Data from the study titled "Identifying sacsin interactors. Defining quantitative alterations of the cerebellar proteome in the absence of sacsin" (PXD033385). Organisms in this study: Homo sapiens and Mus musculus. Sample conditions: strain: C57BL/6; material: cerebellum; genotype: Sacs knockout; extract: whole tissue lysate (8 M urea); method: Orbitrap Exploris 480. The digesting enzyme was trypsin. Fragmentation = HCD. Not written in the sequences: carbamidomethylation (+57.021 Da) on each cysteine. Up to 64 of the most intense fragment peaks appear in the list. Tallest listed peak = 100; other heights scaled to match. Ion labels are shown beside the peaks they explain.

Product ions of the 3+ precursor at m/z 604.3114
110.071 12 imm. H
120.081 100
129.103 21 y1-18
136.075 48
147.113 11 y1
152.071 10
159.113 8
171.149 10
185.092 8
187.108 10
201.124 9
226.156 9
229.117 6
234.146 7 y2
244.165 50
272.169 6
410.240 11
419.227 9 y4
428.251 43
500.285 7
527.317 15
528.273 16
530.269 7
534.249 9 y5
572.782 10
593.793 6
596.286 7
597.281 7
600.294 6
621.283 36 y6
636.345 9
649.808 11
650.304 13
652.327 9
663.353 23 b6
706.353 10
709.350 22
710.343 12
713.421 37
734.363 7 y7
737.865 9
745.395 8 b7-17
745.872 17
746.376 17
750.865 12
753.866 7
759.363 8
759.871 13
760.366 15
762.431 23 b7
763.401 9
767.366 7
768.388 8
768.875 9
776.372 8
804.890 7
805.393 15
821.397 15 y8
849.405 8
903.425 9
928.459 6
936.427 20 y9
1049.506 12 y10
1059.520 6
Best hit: LHNLQGVLDSLSDGQSK, 99%
Formula: C76H127N23O28
Calculated mass: 1809.9221 Da
Explained intensity: 23%
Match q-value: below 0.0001
From protein: Nesprin-1 (Syne1, Q6ZWR6)
Protein positions: 2444-2460
Species: Mus musculus
Observed mass: 1809.912 Da